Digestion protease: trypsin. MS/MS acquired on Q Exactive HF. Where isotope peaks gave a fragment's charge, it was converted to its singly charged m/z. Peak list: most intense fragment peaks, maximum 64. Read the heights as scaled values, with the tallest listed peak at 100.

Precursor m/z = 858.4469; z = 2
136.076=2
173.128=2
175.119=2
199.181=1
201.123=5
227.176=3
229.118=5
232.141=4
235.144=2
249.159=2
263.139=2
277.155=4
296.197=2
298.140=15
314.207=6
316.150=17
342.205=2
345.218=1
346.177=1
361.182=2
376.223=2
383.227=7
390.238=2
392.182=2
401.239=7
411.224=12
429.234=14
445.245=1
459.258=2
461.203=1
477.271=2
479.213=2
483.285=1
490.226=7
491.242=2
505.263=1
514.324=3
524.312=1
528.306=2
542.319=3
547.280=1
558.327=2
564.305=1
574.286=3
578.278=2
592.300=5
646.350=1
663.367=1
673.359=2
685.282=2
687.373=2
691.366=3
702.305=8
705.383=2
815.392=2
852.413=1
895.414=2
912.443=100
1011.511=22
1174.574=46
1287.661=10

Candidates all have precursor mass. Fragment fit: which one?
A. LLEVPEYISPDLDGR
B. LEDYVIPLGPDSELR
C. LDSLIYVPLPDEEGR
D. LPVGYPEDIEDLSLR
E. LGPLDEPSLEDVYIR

LDSLIYVPLPDEEGR (C).

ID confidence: confident
Fragment matches: 912.443 -> y8 | 1174.574 -> y10 | 1011.511 -> y9 | 316.150 -> b3 | 298.140 -> b3-18 | 429.234 -> b4 | 411.224 -> b4-18 | 1287.661 -> y11 | 702.305 -> y6 | 490.226 -> y4 | 401.239 -> a4 | 314.207 -> int(SLI) | 229.118 -> b2 | 201.123 -> a2 | 277.155 -> int(IY) | 232.141 -> y2 | 542.319 -> b5 | 514.324 -> a5 | 227.176 -> int(LI) | 296.197 -> int(SLI-18) | 895.414 -> y8-17 | 136.076 -> immonium Y | 361.182 -> y3 | 705.383 -> b6 | 376.223 -> int(IYV) | 263.139 -> int(YV) | 685.282 -> y6-17 | 815.392 -> y7 | 390.238 -> int(LIY) | 249.159 -> int(IY-28) | 175.119 -> y1 | 687.373 -> b6-18 | 235.144 -> int(YV-28) | 477.271 -> int(SLIY) | 524.312 -> b5-18 | 199.181 -> int(LI-28)